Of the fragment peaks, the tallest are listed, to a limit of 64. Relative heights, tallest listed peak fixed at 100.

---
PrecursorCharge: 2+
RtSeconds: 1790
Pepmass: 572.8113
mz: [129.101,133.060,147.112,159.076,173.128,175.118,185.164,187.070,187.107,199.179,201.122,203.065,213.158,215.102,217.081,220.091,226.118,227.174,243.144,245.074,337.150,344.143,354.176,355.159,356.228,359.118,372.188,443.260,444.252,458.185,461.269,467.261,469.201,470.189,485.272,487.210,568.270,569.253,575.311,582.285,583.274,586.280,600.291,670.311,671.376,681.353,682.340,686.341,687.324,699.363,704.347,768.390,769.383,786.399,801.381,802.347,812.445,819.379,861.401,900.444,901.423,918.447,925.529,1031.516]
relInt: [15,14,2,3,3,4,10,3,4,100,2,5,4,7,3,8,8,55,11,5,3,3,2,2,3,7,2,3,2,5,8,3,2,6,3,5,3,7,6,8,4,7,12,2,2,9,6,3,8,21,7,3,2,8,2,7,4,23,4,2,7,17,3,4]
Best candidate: LLVDENKLSN, almost certain, 99%
PTMs: none | Monoisotopic mass: 1143.6136 Da | Error: -4.8 ppm | Matched intensity: 70% | Bond coverage: 8 of 9 | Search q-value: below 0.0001 | Measured neutral mass: 1143.608 Da
Assigned peaks: 133.06 (y1); 173.13 (int(LS-CO)); 185.16 (int(LV-CO)); 187.11 (int(VD-CO)); 199.18 (a2); 201.12 (int(LS)); 203.07 (y2-NH3); 213.16 (int(LV)); 215.10 (int(VD)); 217.08 (int(DE-CO)); 220.09 (y2); 227.17 (b2); 243.14 (int(NK)); 245.07 (int(DE)); 344.14 (int(VDE)); 354.18 (int(ENK-H2O)); 356.23 (int(NKL)); 359.12 (int(DEN)); 372.19 (int(ENK)); 443.26 (y4-H2O); 458.19 (int(VDEN)); 461.27 (y4); 485.27 (int(ENKL)); 487.21 (int(DENK)); 575.31 (y5); 686.34 (y6-H2O); 687.32 (y6-NH3); 704.35 (y6); 802.35 (y7-NH3); 812.45 (b7); 819.38 (y7); 900.44 (y8-H2O); 901.42 (y8-NH3); 918.45 (y8); 925.53 (b8)

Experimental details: The enzyme used for digestion was trypsin. Acquired on Orbitrap Exploris 480 with HCD.